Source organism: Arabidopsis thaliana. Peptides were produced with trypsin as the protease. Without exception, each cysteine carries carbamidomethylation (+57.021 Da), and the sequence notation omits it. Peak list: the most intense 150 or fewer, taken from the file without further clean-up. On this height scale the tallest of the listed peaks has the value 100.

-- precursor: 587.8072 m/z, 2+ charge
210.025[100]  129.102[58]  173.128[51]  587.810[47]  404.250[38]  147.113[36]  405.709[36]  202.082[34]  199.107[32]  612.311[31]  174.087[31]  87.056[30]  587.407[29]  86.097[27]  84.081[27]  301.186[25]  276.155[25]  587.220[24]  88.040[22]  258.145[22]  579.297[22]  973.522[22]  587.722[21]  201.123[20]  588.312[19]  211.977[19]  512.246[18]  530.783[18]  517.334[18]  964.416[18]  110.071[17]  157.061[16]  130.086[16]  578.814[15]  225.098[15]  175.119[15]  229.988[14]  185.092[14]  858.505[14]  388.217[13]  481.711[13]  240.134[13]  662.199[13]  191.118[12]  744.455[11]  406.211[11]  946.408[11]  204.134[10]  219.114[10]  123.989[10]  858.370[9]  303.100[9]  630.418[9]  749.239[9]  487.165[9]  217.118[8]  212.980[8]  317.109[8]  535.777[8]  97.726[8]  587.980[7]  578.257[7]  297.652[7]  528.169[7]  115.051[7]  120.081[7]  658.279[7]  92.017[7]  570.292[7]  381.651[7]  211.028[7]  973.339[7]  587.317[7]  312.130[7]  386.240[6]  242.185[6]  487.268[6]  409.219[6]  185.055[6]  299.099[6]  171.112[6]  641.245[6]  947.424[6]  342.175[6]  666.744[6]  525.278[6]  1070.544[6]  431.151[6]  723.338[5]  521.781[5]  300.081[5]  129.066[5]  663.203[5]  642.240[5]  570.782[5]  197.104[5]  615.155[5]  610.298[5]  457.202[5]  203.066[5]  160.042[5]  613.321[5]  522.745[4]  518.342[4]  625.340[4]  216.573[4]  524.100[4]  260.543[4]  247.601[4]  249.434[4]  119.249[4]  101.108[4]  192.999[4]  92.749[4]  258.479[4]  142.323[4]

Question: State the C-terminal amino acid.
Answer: That is lysine (K).

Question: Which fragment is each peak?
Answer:
* 84.081 = imm(K-NH3)
* 86.097 = imm(L/I)
* 87.056 = a1
* 88.040 = imm(D)
* 101.108 = imm(K)
* 129.102 = y1-H2O
* 130.086 = y1-NH3
* 147.113 = y1
* 174.087 = a2
* 185.055 = b2-NH3
* 202.082 = b2
* 258.145 = y2-H2O
* 276.155 = y2
* 299.099 = b3-H2O
* 300.081 = b3-NH3
* 317.109 = b3
* 342.175 = internal-NNL
* 386.240 = y3-H2O
* 404.250 = y3
* 431.151 = b4
* 457.202 = internal-DNNL
* 487.268 = y8 2+
* 517.334 = y4
* 518.342 = y4 iso1
* 521.781 = y9-H2O 2+
* 528.169 = b5-NH3
* 530.783 = y9 2+
* 579.297 = parent-NH3 2+
* 587.810 = parent 2+
* 588.312 = parent 2+ iso1
* 630.418 = y5
* 658.279 = b6
* 744.455 = y6
* 858.505 = y7
* 973.522 = y8

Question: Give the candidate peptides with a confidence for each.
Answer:
1) NSDNNLIKEK (confidence 99%)

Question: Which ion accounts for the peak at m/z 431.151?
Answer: For m/z 431.151, the assignment is b4: the first 4 residues (NSDN), charge 1+.